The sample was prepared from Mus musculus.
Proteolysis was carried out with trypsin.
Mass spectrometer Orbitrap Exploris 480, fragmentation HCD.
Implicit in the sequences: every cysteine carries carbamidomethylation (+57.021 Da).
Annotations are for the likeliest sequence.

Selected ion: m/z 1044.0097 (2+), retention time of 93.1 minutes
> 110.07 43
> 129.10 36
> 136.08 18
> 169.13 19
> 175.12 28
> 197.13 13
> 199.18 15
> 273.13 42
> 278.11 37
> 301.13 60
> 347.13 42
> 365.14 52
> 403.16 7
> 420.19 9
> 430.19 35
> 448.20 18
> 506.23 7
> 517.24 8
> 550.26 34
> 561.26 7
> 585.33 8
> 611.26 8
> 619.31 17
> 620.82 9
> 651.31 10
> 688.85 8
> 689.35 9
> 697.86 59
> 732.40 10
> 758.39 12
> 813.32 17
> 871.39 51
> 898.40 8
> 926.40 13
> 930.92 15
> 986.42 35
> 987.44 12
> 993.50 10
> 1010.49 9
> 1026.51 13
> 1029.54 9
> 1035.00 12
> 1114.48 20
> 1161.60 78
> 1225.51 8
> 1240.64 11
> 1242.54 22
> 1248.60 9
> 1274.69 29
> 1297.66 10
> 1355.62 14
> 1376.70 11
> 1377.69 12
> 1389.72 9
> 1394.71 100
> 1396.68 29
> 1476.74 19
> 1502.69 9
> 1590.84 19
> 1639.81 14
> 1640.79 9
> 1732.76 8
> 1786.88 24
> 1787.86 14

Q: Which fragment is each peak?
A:
175.12 y1 +R
993.50 y8
1161.60 y10 +PA
1274.69 y11 +L
1389.72 y12 +D
1476.74 y13 +S
1639.81 y14 +Y
1786.88 y15 +F
301.13 b2 +HY
448.20 b3 +F
611.26 b4 +Y
813.32 b6 +SD
926.40 b7 +L
430.19 b3-H2O
273.13 a2
898.40 a7
1035.00 parent-H2O^2
420.19 int AGYQ
517.24 int PAGYQ
110.07 Imm-H
136.08 Imm-Y

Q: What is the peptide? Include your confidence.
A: HYFYSDLPAGYQITQQR
Chance of being right: 90%
Alternative assignments: nothing close